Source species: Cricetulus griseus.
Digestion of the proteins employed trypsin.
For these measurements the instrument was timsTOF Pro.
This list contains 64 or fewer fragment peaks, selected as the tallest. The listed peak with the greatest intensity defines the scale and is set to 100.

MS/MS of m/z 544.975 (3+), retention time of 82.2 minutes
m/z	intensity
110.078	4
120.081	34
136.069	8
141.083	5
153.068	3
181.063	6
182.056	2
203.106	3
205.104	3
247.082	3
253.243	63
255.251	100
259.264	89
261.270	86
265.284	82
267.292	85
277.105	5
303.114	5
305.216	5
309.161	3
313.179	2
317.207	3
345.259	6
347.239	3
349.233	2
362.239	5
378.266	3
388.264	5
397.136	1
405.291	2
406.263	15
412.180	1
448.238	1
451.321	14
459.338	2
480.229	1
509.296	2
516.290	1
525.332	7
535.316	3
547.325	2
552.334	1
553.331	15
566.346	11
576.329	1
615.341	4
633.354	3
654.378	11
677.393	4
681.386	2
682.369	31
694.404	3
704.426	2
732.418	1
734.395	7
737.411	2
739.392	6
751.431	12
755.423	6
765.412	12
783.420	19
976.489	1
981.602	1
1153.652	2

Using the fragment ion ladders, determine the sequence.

From precursor m/z 544.975 and charge 3+, the neutral mass comes to 1631.903 Da.

y ladder, read from the C-terminal end, beginning with water plus a proton (19.018):
y1 451.321: +432.303 = K(+304.21)
y2 566.346: +115.025 = D
y3 694.404: +128.058 = Q
y4 751.431: +57.027 = G
What remains between the final y ion and the whole peptide (MH+)? 881.48 = a gap of unknown composition

Take a proton (1.007) as the start and read the b series from the N-terminus:
b1 406.263: +405.256 = T with the terminal +304.21
b2 553.331: +147.068 = F
b3 682.369: +129.038 = E
b4 783.420: +101.051 = T

b 783.420 plus y 751.431 differs from the neutral mass plus two protons by 99.07 = V

Match = [+304.2071]-TFETVGQDK[+304.2071], mass (calc.) = 1631.902 Da.

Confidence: near certain, 99%
Ions assigned: immonium F at 120.081, whole tag at 305.216, a1 at 378.266, b1 at 406.263, y1 at 451.321, a2 at 525.332, b2-H2O at 535.316, b2 at 553.331, y2 at 566.346, a3 at 654.378, b3 at 682.369, y3 at 694.404, y4-NH3 at 734.395, y4 at 751.431, a4 at 755.423, b4-H2O at 765.412, b4 at 783.420